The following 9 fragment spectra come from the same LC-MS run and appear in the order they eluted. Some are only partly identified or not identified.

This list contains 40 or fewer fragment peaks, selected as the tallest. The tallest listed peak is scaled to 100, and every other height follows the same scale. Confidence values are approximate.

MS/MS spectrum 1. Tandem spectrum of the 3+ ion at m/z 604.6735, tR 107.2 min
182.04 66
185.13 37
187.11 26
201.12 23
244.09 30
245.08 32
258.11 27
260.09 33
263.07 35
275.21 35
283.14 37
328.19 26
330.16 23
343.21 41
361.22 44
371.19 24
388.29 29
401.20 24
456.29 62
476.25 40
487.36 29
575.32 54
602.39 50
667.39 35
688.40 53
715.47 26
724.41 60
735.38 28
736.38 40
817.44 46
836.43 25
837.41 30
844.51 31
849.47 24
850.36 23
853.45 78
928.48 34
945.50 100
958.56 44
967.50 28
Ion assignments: y2 +KK (275.21) | y3 +L (388.29) | y4 +V (487.36) | y5 +D (602.39) | y6 +L (715.47) | y7 +E (844.51) | y8 +N (958.56) | b2 +SV (187.11) | b3 +R (343.21) | b4 +I (456.29) | b6 +PN (667.39) | b7 +G (724.41) | b8 +E (853.45) | b9 +N (967.50) | b8-NH3 (836.43) | int(LDV) (328.19)
Candidate sequences:
1) SVRIPNGENELDVLKK as its M+1 isotope: 0.99

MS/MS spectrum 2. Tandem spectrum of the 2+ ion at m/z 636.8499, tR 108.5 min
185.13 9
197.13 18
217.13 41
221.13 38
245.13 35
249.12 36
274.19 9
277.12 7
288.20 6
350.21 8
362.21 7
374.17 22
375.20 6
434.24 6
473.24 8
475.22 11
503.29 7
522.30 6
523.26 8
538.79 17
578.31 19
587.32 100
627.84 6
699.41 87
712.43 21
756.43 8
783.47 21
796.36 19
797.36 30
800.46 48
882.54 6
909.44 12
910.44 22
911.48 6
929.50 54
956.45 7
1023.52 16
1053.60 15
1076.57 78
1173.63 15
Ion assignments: y3 +AER (375.20) | y4 +K (503.29) | y6 +PV (699.41) | y6(2+) (350.21) | y7 +T (800.46) | y8 +E (929.50) | y9 +F (1076.57) | y9(2+) (538.79) | y10 +P (1173.63) | y10(2+) (587.32) | b2 +VP (197.13) | b4 +FE (473.24) | y10-H2O(2+) (578.31) | precursor-H2O(2+) (627.84) | int(PF-CO) (217.13) | int(PF) (245.13) | int(FE-CO) (249.12) | int(FE) (277.12) | int(PFE) (374.17) | int(PFET) (475.22)
Candidate sequences:
1) VPFETPVKAER: 0.99

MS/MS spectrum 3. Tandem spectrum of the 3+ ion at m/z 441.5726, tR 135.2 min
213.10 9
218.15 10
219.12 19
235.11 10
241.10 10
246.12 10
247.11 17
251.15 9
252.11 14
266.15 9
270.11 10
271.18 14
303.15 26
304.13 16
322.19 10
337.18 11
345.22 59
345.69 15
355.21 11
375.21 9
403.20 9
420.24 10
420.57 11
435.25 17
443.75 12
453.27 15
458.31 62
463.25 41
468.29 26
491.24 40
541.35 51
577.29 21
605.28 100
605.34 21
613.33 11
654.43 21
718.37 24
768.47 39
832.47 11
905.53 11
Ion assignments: none
Candidate sequences: unassigned

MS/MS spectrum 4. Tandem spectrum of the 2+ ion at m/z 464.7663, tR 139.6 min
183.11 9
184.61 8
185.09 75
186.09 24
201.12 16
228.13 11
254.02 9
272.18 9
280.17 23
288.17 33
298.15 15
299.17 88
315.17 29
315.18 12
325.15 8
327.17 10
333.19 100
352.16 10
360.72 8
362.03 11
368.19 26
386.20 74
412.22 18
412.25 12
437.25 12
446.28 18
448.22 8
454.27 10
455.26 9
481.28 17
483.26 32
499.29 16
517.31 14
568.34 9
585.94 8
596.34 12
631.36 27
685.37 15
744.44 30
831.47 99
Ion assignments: y2 +WK (333.19) | y3 +L (446.28) | y4 +A (517.31) | y5 +N (631.36) | y6 +I (744.44) | y7 +S (831.47) | b2 +PS (185.09) | b4 +IN (412.22) | b5 +A (483.26) | b6 +L (596.34) | y2-H2O (315.18) | b3-H2O (280.17) | a5 (455.26) | a6 (568.34) | int(SI-H2O) (183.11) | int(NA) (186.09) | int(SI) (201.12) | int(IN) (228.13) | int(INA) (299.17) | int(SIN) (315.17) | int(SINA) (386.20) | int(INAL) (412.25)
Candidate sequences:
1) PSINALWK: 0.99

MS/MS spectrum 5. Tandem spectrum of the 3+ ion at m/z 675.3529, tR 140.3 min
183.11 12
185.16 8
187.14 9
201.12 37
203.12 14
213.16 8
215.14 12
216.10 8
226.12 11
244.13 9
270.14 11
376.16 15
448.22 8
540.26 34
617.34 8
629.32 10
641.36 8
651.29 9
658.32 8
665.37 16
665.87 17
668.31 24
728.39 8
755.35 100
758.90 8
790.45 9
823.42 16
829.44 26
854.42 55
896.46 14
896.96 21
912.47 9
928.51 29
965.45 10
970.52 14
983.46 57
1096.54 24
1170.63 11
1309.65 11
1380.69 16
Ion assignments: y3 +FW(+31.99)R (540.26) | y4 +Q (668.31) | y5 +S (755.35) | y6 +V (854.42) | y7 +E (983.46) | y8 +L (1096.54) | y10 +NV (1309.65) | y11 +A (1380.69) | y15(2+) (912.47) | b2 +VT (201.12) | b8 (829.44) | b9 +V (928.51) | b11 +LE (1170.63) | y2-NH3 (376.16) | y4-NH3 (651.29) | y7-H2O (965.45) | b2-H2O (183.11) | b3-H2O (270.14) | int(VL-CO) (185.16) | int(VL) (213.16) | int(SQ) (216.10) | int(DK) (244.13)
Candidate sequences:
1) VTSIDKANVLEVSQFW(+31.99)R: 0.85

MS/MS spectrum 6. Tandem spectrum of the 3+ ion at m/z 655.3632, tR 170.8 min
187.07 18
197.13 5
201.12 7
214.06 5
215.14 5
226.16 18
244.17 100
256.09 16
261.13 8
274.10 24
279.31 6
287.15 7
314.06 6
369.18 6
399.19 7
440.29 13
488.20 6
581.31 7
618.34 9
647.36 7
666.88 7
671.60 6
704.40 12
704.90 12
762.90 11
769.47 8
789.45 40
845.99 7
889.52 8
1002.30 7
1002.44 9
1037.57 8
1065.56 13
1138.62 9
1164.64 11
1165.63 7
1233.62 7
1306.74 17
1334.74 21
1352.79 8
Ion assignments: y2 +PK (244.17) | y4 +PV (440.29) | y12(2+) (704.40) | y14(2+) +GL (789.45) | y15(2+) +L (845.99) | y16(2+) +S (889.52) | b2 +AD (187.07) | b3 +S (274.10) | b14(2+) (762.90) | y2-H2O (226.16) | b3-H2O (256.09) | b4-H2O (369.18) | int(PV) (197.13) | int(SL) (201.12) | y12(2+) 13C (704.90)
Candidate sequences:
1) ADSLGLVMHRPSLFPVPK: 0.90

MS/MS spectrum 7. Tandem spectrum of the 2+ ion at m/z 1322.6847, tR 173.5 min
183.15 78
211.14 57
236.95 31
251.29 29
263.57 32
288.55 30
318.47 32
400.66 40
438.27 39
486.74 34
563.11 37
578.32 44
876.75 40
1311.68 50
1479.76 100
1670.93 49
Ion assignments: y6 (578.32) | y13 (1311.68) | y15 +PA (1479.76) | b5 (438.27)
Candidate sequences:
1) AGVPIIGQGQGADPASVVFDSVSSAVSK as its M+1 isotope: 0.60

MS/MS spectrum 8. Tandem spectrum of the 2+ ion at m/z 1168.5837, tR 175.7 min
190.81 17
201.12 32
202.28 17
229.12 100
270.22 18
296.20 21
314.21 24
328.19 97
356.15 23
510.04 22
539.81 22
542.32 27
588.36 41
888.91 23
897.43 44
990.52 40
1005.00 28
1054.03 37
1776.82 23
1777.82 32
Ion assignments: y5 (588.36) | y9 (990.52) | y16(2+) (897.43) | y19(2+) +VIT (1054.03) | b2 +VE (229.12) | b3 +V (328.19) | b5 +IT (542.32) | y16-NH3 (1776.82) | y16-NH3(2+) (888.91) | a2 (201.12) | int(VIT-H2O) (296.20) | int(VIT) (314.21) | int(PEE) (356.15) | y16-NH3 13C (1777.82)
Candidate sequences:
1) VEVITPEEYLGDVMGDLSGRR as its M+1 isotope: 0.90

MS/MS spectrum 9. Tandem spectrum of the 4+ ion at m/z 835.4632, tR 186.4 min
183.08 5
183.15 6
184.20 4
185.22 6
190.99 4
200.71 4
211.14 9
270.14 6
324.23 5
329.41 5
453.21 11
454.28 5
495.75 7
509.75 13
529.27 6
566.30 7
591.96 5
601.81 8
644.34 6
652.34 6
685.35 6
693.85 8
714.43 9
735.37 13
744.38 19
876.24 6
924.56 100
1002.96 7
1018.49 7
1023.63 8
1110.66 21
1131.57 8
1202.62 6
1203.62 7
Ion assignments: y6 (714.43) | y8 +PL (924.56) | y9 +V (1023.63) | y10 +S (1110.66) | b8(2+) (453.21) | b9 +I (1018.49) | b9(2+) (509.75) | b10 +I (1131.57) | b10(2+) (566.30) | b11 +A (1202.62) | b11(2+) (601.81) | b12(2+) +T (652.34) | y8-NH3(2+) (454.28) | b13-H2O(2+) (693.85) | b14-H2O(2+) (744.38) | int(PL-CO) (183.15) | int(PL) (211.14) | int(PLI) (324.23) | b11 13C (1203.62)
Candidate sequences:
1) TTVHEAHEIIATTTPLIEATVSVPLLQLQGR: 0.90

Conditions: organism=Chlorobaculum tepidum TLS. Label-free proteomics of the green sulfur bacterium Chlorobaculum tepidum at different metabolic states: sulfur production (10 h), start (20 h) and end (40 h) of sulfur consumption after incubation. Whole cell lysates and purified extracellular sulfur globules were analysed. Conditions of this sample: material: whole cell lysate; time: 40 hours post incubation. The peptides result from digestion with trypsin. The data were collected using HCD fragmentation.